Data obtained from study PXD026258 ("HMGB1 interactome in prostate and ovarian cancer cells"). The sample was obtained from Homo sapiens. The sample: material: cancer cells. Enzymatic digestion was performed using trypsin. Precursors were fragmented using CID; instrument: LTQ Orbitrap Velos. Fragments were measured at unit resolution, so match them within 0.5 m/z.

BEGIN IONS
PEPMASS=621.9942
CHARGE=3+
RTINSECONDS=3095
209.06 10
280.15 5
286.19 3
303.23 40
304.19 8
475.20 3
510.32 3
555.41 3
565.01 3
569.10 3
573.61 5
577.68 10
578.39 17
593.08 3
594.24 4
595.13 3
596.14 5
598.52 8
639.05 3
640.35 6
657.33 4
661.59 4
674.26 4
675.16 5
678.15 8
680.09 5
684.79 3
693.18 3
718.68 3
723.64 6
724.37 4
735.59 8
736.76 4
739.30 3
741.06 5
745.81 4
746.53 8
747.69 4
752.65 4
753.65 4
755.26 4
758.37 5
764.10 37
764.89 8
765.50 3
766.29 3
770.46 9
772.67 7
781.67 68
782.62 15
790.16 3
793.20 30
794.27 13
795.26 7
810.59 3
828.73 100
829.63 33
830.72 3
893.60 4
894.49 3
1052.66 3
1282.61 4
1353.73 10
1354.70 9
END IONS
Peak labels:
y2 +QR: 303.23
y12^2: 678.15
y13^2 +D: 735.59
y14^2 +D: 793.20
y15^2 +A: 828.73
y16^3 +H: 598.52
b2 +AH: 209.06
b3 +A: 280.15
b5 +DD: 510.32
b13^2: 674.26
b15^2 +VD: 781.67
y2-17: 286.19
Likeliest peptide: AHADDELAALRALVDQR (99%)
Molecular formula: C78H130N26O27
Monoisotopic mass: 1862.9599 Da
Protein: Nestin (NES, P48681)
Residues: 54-70
Observed mass: 1862.961 Da